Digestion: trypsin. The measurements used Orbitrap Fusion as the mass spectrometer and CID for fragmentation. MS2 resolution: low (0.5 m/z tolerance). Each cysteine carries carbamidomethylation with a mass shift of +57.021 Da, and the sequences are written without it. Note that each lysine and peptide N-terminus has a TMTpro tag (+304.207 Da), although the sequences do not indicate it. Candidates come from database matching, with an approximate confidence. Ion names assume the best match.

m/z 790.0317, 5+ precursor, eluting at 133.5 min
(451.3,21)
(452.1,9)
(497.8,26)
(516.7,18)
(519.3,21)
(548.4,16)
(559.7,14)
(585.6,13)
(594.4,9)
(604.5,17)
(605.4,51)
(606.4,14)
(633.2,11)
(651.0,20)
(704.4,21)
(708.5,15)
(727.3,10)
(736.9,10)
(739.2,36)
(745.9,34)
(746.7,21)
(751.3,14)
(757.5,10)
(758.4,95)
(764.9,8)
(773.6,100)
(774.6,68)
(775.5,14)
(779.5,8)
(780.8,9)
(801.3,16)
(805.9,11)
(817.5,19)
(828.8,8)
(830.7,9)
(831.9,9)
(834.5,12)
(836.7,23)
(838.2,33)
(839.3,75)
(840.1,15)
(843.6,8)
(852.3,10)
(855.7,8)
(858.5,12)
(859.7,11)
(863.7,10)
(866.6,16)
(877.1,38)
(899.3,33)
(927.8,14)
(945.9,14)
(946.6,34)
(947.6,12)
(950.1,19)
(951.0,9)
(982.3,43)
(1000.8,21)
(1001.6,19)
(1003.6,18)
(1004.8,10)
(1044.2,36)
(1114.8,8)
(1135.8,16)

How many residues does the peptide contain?
30 residues long.

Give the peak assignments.
758.4 y17+++ | 839.3 y11++ or y19+++ | 605.4 y3 | 982.3 y23+++ | 877.1 y20+++ | 739.2 y16+++ | 1044.2 y25+++ | 946.6 b6 | 519.3 y4++ | 451.3 y1 | 704.4 b4 | 817.5 b5 | 1003.6 b7 | 604.5 y6++ | 548.4 y2 | 1135.8 b19++ | 606.4 y3 iso1 | 947.6 b6 iso1 | 1004.8 b7 iso1

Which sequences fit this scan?
  GDINIEGPSMNIEGPDLNVEGPEGGLKGPK | confident, 99%

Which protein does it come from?
Neuroblast differentiation-associated protein AHNAK (AHNAK, Q09666), residues 3501 to 3530.